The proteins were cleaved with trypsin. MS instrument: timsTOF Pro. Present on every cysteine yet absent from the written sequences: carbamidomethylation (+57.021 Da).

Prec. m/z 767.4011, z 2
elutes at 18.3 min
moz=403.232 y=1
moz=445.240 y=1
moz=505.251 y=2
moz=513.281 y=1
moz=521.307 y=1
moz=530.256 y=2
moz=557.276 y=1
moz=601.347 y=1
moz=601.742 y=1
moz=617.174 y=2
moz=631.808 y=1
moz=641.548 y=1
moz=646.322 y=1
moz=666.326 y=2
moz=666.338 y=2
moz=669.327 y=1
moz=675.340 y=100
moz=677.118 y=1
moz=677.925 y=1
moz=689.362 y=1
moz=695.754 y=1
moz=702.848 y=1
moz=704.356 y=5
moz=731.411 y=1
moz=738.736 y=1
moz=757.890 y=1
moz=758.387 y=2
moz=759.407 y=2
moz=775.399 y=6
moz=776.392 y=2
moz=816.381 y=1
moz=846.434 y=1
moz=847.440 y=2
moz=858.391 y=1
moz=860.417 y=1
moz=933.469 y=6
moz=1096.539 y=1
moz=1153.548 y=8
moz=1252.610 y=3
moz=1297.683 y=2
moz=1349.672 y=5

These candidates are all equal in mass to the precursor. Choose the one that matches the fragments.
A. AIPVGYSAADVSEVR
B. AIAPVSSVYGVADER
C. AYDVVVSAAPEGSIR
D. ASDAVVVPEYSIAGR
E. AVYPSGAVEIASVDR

The answer is A. The b and y ion matches total 11 for A, 3 for B, 0 for C, 0 for D and 1 for E.

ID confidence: very high
Ion assignments: 403.232 = y3 | 666.338 = y13-H2O^2+ | 675.340 = y13^2+ | 704.356 = y6 | 731.411 = a8 | 758.387 = precursor-H2O^2+ | 759.407 = b8 | 775.399 = y7 | 846.434 = y8 | 933.469 = y9 | 1096.539 = y10 | 1153.548 = y11 | 1252.610 = y12 | 1349.672 = y13